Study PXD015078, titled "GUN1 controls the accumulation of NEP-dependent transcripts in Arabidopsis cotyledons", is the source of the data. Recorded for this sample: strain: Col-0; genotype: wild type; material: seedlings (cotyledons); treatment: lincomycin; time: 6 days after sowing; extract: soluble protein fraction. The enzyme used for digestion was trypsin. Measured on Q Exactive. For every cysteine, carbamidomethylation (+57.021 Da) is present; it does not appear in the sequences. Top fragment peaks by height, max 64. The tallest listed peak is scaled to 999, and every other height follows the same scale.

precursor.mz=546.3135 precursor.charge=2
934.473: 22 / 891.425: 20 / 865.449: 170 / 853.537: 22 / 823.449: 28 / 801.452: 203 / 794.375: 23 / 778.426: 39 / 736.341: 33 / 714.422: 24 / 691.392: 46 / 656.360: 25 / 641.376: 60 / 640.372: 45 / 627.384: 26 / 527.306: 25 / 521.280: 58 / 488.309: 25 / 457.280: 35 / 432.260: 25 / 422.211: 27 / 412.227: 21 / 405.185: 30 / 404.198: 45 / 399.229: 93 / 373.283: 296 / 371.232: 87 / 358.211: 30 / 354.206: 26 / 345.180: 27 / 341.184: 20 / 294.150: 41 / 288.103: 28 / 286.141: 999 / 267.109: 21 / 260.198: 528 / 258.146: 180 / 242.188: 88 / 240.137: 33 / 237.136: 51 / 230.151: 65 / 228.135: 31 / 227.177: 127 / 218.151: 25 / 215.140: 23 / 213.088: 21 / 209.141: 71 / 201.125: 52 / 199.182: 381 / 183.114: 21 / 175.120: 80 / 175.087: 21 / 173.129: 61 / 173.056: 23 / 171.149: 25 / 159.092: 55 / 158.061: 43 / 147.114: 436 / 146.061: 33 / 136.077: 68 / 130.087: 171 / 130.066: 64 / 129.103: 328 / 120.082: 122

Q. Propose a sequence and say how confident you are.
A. LISSGIVQM[Oxidation]K
Reliability: 0.99

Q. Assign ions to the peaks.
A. y1+ (147.114), y2+ (294.150), y3+ (422.211), y4+ (521.280), y6+ (691.392), y7+ (778.426), y8+ (865.449), b2+ (227.177), y1-H2O+ (129.103), y1-NH3+ (130.087), y2-CH4SO+ (230.151), y3-CH4SO+ (358.211), y3-H2O+ (404.198), y3-NH3+ (405.185), y4-CH4SO+ (457.280), y6-CH4SO+ (627.384), y7-CH4SO+ (714.422), y8-CH4SO+ (801.452), a2+ (199.182), internal-SGI-H2O (240.137), internal-SGI (258.146), internal-ISSG (345.180)

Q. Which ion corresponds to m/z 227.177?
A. At m/z 227.177 the ion is b2+, which denotes the first 2 residues (LI), charge 1+.

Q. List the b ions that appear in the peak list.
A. b2.

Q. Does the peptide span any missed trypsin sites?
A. Zero missed sites.